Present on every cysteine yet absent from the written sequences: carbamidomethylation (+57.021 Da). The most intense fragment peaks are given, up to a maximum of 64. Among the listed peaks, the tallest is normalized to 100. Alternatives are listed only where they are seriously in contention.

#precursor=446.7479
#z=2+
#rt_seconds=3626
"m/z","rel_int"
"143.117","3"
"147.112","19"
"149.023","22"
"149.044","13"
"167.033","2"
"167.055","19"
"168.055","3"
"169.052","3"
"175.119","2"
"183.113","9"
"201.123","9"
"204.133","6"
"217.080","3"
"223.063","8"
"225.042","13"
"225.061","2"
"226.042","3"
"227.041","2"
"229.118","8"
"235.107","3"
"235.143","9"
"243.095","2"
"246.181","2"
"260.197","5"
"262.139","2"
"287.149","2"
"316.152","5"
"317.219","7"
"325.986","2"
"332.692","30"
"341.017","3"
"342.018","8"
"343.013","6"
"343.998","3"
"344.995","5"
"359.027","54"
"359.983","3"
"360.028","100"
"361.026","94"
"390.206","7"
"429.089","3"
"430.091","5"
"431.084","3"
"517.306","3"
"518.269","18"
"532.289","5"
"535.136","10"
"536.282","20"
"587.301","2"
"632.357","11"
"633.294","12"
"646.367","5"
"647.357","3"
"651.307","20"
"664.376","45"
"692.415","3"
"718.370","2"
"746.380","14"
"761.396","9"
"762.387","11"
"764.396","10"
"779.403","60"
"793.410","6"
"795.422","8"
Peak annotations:
147.112 y1
262.139 y2
517.306 y4
664.376 y5
332.692 y5^2+
779.403 y6
390.206 y6^2+
229.118 b2
532.289 b4
746.380 b6
646.367 y5-H2O
761.396 y6-H2O
201.123 a2
518.269 int DFRV
Suggested sequence: LDFRVDK
Confidence: 99%
Elemental formula: C40H65N11O12
Error: -0.2 ppm
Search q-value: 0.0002
Protein match: Large ribosomal subunit protein uL1 (rplA, Q6MJ04)
Protein's organism: Bdellovibrio bacteriovorus
Neutral mass: 891.481 Da

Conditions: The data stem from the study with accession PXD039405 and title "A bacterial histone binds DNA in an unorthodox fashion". Experimental condition: organism: Bdellovibrio bacteriovorus; material: cells; extract: whole cell extract; method: Q Exactive, HCD, 120 min gradient. Protease: trypsin. Tandem mass spectra were obtained by HCD.